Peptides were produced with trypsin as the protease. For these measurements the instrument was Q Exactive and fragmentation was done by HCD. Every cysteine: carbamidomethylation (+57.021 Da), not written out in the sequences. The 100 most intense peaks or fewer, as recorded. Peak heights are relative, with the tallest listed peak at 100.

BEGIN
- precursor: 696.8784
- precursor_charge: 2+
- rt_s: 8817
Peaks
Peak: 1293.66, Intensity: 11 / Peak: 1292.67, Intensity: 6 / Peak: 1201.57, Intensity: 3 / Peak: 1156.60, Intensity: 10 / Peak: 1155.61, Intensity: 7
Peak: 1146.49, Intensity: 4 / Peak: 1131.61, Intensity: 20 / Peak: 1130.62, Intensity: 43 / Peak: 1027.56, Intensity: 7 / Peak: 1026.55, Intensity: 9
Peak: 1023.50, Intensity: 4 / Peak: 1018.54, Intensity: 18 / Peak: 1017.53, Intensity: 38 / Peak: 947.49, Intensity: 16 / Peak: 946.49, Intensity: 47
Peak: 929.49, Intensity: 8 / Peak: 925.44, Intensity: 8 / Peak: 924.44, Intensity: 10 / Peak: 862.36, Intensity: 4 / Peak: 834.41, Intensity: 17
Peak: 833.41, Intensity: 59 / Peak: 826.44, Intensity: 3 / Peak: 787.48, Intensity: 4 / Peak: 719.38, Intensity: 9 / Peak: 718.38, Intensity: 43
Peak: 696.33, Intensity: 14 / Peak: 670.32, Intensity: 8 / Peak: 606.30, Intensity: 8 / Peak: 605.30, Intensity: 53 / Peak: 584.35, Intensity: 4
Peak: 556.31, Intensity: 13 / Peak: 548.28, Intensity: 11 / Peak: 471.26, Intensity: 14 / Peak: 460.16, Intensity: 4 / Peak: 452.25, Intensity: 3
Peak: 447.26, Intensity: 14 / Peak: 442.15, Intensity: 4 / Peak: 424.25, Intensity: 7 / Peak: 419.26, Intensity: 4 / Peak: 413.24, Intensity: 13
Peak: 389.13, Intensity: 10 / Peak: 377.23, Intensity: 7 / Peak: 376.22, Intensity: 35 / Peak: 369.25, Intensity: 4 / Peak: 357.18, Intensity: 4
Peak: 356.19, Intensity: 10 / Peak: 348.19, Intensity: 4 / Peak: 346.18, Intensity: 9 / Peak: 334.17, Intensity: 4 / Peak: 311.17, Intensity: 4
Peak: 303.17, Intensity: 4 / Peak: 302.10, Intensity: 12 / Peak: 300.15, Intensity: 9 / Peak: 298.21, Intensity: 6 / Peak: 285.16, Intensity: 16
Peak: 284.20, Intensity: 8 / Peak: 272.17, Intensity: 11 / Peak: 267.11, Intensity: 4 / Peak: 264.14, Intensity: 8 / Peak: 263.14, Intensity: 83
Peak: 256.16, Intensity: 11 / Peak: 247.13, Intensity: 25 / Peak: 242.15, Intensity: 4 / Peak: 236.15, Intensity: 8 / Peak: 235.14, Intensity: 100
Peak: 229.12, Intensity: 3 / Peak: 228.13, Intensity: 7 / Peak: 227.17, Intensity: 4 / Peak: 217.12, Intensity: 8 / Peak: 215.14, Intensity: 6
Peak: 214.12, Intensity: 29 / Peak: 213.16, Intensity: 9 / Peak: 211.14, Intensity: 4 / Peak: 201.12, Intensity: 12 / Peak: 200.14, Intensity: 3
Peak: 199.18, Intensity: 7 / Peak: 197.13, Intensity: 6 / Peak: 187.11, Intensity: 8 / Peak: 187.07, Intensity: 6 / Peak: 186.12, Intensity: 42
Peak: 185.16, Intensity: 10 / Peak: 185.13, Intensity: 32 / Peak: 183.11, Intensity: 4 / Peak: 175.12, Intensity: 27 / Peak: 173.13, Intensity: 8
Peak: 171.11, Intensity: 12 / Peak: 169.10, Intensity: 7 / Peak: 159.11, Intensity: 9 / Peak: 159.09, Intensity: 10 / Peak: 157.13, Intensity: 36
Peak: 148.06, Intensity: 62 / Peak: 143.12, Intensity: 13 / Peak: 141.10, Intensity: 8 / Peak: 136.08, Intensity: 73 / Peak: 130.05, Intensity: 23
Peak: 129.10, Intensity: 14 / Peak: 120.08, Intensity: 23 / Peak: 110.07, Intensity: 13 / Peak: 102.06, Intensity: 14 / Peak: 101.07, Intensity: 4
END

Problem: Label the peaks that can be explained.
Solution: 136.08 [immonium Y] | 143.12 [internal LG-CO] | 157.13 [internal LA-CO] | 171.11 [internal LG] | 175.12 [y1] | 185.13 [internal LA] | 185.16 [internal VL-CO] | 201.12 [internal LD-CO] | 213.16 [internal VL] | 229.12 [internal LD] | 235.14 [a2] | 236.15 [a2 isotope] | 263.14 [b2] | 264.14 [b2 isotope] | 284.20 [internal VLA] | 298.21 [internal LAL] | 300.15 [internal ALD] | 346.18 [y3] | 376.22 [b3] | 377.23 [b3 isotope] | 413.24 [internal LALD] | 419.26 [a4] | 447.26 [b4] | 548.28 [y5] | 605.30 [y6] | 606.30 [y6 isotope] | 718.38 [y7] | 719.38 [y7 isotope] | 833.41 [y8] | 834.41 [y8 isotope] | 946.49 [y9] | 947.49 [y9 isotope] | 1017.53 [y10] | 1018.54 [y10 isotope] | 1130.62 [y11] | 1131.61 [y11 isotope]

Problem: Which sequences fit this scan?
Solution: YVLALDLGTTGNR
How sure: confident, 99%

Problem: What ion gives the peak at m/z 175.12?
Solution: The peak at m/z 175.12 is the ion y1, which here means the last residue (R), charge 1+.

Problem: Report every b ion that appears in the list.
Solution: b2, b3 and b4.